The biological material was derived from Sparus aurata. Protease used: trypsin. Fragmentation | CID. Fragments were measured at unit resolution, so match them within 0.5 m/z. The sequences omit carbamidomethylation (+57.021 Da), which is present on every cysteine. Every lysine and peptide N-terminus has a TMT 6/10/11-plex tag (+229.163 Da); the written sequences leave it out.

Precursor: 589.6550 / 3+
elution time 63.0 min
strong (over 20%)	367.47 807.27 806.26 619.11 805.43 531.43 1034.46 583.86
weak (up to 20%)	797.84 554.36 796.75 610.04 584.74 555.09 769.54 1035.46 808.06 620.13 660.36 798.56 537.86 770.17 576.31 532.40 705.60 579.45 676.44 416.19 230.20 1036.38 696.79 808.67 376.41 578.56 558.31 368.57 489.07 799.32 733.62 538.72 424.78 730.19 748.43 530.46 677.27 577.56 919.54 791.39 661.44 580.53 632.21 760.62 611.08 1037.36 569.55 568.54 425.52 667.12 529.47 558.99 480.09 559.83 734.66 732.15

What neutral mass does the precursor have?
1765.943 Da, calculated as (m/z − 1.00728) × 3.

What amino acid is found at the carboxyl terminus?
Lysine [K].

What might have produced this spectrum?
GEDEMQDKK
Confidence: secure, 99%

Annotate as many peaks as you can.
367.47 = y2²⁺, 376.41 = y1, 416.19 = b2, 424.78 = y3²⁺, 489.07 = y4²⁺, 531.43 = b3, 532.40 = b3 isotope, 554.36 = y5²⁺, 583.86 = p-H2O³⁺, 610.04 = y6-H2O²⁺, 619.11 = y6²⁺, 660.36 = b4, 661.44 = b4 isotope, 676.44 = y7²⁺, 733.62 = y2, 734.66 = y2 isotope, 791.39 = b5, 919.54 = b6, 1034.46 = b7, 1035.46 = b7 isotope

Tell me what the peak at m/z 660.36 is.
The signal at m/z 660.36 is annotated b4: the first 4 residues (GEDE), charge 1+.

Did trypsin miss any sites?
1 left uncut: after K8.